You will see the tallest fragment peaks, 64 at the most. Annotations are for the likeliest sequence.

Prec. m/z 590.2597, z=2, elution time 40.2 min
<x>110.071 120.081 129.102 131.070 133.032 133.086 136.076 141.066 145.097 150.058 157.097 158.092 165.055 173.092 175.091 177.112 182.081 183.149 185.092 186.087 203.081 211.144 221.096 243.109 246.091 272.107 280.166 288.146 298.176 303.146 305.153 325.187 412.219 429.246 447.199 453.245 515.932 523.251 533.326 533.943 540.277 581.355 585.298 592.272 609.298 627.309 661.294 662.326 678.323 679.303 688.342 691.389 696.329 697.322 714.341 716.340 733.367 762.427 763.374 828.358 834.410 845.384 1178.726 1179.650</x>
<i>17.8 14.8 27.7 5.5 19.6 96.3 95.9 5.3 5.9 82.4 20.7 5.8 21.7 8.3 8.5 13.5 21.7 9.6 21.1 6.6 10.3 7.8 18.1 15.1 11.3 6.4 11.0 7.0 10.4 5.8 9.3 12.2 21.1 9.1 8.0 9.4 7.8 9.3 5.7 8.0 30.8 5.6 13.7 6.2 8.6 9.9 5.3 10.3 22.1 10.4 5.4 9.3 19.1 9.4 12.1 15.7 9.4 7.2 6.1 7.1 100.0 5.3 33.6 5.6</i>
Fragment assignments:
150.058 → y1
157.097 → a2
185.092 → b2
221.096 → y2
280.166 → b3-18
298.176 → b3
325.187 → PLN internal
412.219 → b4
453.245 → PLNQ internal
523.251 → b5-17
540.277 → b5
609.298 → b6-18
627.309 → b6
696.329 → b7-18
714.341 → b7
828.358 → b8-17
845.384 → b8
Candidates, best first:
1) SPLNQSSMNAM (prob. 0.99)
From protein: Stalled ribosome sensor GCN1 (GCN1, Q92616); Residues: 717-727; Organism: Homo sapiens

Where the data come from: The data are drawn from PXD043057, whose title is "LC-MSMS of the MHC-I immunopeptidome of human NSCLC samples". The sample analysed here came from Homo sapiens. Conditions of this sample: material: lung tumor tissue; clinical group: non-small cell lung carcinoma; extract: MHC class I immunoprecipitation (W6/32), eluted peptides. There was no protease digestion in this experiment. MS used: orbitrap.